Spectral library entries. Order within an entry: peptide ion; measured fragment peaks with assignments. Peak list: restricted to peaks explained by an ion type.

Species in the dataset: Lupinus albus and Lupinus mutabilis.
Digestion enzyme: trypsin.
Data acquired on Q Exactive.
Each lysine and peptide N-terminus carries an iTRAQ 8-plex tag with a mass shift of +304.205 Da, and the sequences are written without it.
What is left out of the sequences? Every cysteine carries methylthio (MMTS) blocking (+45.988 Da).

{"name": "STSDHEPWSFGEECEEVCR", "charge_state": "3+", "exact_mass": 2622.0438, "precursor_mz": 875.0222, "mz": [175.1216, 305.2116, 416.7103, 481.2351, 493.2866, 529.7579, 657.3154, 695.3525, 830.2698, 832.4075, 961.4560, 1145.3689, 1292.4365, 1379.4736, 1565.5356, 1662.6050], "intensity": [14.7, 15.1, 59.8, 63.0, 28.7, 49.5, 22.0, 100.0, 13.9, 35.8, 68.9, 49.5, 49.0, 73.6, 21.5, 73.4], "assignment": ["y1", "cleaved tag", "b5^2+", "b6^2+", "b2", "b7^2+", "b9-H2O^2+", "b4", "y6", "b5", "b6", "y9", "y10", "y11", "y12", "y13"]}
ID confidence: confident

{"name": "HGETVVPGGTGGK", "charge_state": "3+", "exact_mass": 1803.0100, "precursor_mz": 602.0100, "mz": [221.6401, 250.1525, 288.1202, 305.2119, 314.6721, 353.2147, 356.1904, 365.1956, 381.7242, 405.7248, 414.7300, 430.2528, 439.2563, 442.2701, 451.3183, 488.7867, 499.2922, 508.3384, 565.3597, 628.3342, 666.4082, 711.3698, 723.4285, 729.3809, 762.4365, 780.4500, 800.4540, 810.4388, 828.4506, 859.4937, 877.5016, 899.5247, 927.5172], "intensity": [10.9, 6.3, 3.0, 9.9, 30.6, 5.9, 100.0, 97.0, 4.5, 35.4, 34.5, 20.0, 80.4, 26.5, 14.4, 4.6, 7.9, 19.6, 44.3, 16.6, 12.2, 27.2, 21.1, 29.9, 5.4, 47.7, 14.0, 20.9, 68.8, 9.3, 93.0, 12.0, 59.0], "assignment": ["b1^2+", "b2^2+", "internal GET", "cleaved tag", "b3^2+", "y5-H2O^2+", "b4-H2O^2+", "b4^2+", "y6-H2O^2+", "b5-H2O^2+", "b5^2+", "y7-H2O^2+", "y7^2+", "b1", "y1", "y8^2+", "b2", "y2", "y3", "b3", "y4", "b4-H2O", "y5", "b4", "y6-H2O", "y6", "a5", "b5-H2O", "b5", "y7-H2O", "y7", "a6", "b6"]}
ID confidence: confident

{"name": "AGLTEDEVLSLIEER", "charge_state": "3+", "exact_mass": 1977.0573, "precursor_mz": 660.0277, "mz": [158.0952, 215.1412, 243.1358, 245.0790, 287.1374, 346.1270, 376.2490, 518.3591, 629.3928, 647.4022, 728.3879, 746.4060, 758.4313, 776.4438, 841.4819, 859.4890, 891.4709, 958.5590, 992.5196, 1002.5067, 1020.5132, 1087.6018, 1101.5674, 1119.5802, 1202.6281, 1301.6797], "intensity": [5.2, 2.3, 2.9, 18.7, 3.7, 8.9, 22.8, 9.8, 11.5, 18.0, 4.4, 100.0, 2.7, 17.3, 4.9, 68.7, 41.4, 17.7, 9.8, 4.4, 90.0, 7.4, 3.0, 30.2, 7.2, 6.2], "assignment": ["y1-NH3", "internal LT", "internal IE", "internal ED", "y2-NH3", "internal TED", "b1", "a3", "b4-H2O", "b4", "y6-H2O", "y6", "b5-H2O", "b5", "y7-H2O", "y7", "b6", "y8", "a7", "b7-H2O", "b7", "y9", "b8-H2O", "b8", "y10", "b10-H2O"]}
ID confidence: confident